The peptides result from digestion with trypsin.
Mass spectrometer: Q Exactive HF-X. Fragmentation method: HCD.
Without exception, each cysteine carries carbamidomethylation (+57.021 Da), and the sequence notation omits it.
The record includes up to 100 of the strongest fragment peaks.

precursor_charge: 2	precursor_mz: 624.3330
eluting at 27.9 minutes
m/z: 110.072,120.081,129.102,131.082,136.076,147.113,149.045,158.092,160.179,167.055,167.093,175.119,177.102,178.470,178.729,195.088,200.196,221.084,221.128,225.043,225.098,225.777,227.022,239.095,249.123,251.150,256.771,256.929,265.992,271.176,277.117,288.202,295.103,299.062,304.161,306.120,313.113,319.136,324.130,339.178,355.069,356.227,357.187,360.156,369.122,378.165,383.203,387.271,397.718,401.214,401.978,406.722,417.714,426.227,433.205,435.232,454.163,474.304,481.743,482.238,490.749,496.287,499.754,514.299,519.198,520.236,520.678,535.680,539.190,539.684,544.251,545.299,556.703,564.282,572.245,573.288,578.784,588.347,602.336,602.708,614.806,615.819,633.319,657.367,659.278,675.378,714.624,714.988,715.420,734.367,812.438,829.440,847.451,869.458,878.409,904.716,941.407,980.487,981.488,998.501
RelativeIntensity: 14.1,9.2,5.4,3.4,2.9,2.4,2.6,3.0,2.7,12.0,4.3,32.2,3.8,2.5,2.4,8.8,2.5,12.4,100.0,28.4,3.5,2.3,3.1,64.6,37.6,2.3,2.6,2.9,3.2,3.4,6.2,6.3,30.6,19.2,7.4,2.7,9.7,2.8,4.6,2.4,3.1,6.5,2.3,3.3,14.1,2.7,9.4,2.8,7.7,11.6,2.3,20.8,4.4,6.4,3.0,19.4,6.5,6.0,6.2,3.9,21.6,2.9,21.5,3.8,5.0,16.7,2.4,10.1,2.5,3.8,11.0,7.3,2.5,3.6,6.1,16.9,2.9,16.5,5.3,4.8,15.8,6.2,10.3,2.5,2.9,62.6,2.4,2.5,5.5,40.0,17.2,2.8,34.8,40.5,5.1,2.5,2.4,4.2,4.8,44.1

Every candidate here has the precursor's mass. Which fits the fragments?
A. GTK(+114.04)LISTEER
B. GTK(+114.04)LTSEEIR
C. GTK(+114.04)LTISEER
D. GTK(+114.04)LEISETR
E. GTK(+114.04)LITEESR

GTK(+114.04)LTISEER, listed as C. b and y ion matches: 8 for A, 8 for B, 10 for C, 6 for D and 7 for E.

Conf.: confident, 99%
Peaks accounted for: 131.082 a2, 158.092 y1-NH3, 175.119 y1, 304.161 y2, 383.203 b3-H2O, 401.214 b3, 433.205 y3, 496.287 b4-H2O, 514.299 b4, 520.236 y4, 545.299 y8 2+, 615.819 precursor-NH3 2+, 633.319 y5, 734.367 y6, 829.440 y7-H2O, 847.451 y7